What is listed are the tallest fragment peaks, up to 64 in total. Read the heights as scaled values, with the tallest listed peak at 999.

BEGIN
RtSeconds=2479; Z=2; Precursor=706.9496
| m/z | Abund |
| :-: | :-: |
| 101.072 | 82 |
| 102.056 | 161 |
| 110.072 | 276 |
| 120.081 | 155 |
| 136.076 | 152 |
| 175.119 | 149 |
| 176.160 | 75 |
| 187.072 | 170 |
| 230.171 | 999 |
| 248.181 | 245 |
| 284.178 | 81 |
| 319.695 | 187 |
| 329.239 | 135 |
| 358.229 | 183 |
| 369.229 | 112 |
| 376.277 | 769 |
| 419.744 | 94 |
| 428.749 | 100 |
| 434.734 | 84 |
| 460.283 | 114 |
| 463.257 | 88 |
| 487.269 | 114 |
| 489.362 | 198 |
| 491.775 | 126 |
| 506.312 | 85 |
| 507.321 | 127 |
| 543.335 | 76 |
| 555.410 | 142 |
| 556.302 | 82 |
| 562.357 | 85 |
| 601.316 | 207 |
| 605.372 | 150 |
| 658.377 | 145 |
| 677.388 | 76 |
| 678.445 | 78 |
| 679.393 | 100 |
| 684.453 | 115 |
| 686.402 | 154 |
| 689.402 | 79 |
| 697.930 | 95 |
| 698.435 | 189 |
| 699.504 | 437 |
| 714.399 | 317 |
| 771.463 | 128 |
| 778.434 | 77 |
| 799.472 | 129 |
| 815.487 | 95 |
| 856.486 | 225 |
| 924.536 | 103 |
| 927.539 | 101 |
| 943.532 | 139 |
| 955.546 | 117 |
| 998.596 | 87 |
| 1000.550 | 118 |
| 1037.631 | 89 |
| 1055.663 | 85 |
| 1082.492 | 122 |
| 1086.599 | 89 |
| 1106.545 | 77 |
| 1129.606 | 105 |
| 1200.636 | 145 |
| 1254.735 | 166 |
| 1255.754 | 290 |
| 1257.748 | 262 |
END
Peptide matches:
1. [TMT6plex]-QENLPILK[TMT6plex], 0.98
Modifications: a TMT 6/10/11-plex tag on the N-terminus and a TMT 6/10/11-plex tag on K8 | Molecular formula: C59[13C]8H115N13[15N]2O17 | Calculated monoisotopic mass: 1411.8804 Da | Mass error: +3.0 ppm | Intensity explained: 40% | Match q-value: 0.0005 | Measured neutral mass: 1411.885 Da | Order taken from the database: P5-I6
Fragment ions: 101.072 Imm-Q, 102.056 Imm-E, 230.171 tag ion, 358.229 b1+, 376.277 y1+, 487.269 b2+, 489.362 y2+, 601.316 b3+, 686.402 a4+, 698.435 precursor-NH3++, 699.504 y4+, 714.399 b4+, 924.536 b6+, 1037.631 b7+, 1055.663 y7+

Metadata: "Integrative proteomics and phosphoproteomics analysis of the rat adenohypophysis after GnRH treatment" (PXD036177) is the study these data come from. Source species: Rattus norvegicus. Sample details: material: adenohypophysis; multiplexed conditions: negative control and GnRH (gonadorelin) treated. Proteins were cut into peptides with trypsin. Spectra from Q Exactive HF, fragmentation method HCD.